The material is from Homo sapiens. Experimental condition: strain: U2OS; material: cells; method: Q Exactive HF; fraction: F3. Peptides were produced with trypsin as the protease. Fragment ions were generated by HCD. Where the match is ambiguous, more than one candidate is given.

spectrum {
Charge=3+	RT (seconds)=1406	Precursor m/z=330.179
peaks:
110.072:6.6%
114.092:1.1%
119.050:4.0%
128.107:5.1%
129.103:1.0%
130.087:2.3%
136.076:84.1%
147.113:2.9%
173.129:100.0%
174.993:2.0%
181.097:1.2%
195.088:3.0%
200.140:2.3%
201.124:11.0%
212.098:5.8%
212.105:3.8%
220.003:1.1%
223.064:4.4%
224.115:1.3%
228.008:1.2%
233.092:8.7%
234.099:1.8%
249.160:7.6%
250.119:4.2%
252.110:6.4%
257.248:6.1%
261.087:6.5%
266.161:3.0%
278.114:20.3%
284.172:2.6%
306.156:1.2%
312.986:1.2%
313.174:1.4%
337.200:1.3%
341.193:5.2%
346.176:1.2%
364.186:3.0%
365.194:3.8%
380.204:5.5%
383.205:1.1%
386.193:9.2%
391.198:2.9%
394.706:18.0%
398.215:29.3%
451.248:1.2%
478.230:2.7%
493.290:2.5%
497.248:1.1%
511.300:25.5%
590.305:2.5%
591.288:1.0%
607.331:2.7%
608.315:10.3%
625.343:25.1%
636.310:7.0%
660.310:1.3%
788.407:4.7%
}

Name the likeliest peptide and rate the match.
- SLYNLGGHK [99%]

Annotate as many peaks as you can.
110.07 [H immonium]; 129.10 [y1-H2O]; 130.09 [y1-NH3]; 136.08 [Y immonium]; 147.11 [y1]; 173.13 [a2]; 195.09 [internal GH]; 201.12 [b2]; 250.12 [internal YN-CO]; 252.11 [internal GGH]; 266.16 [y2-H2O]; 278.11 [internal YN]; 284.17 [y2]; 313.17 [y6^2+]; 341.19 [y3]; 346.18 [b3-H2O]; 364.19 [b3]; 365.19 [internal LGGH]; 380.20 [y4-H2O]; 386.19 [y7-NH3^2+]; 391.20 [internal LYN]; 394.71 [y7^2+]; 398.22 [y4]; 451.25 [y8^2+]; 478.23 [b4]; 511.30 [y5]; 608.32 [y6-NH3]; 625.34 [y6]; 788.41 [y7]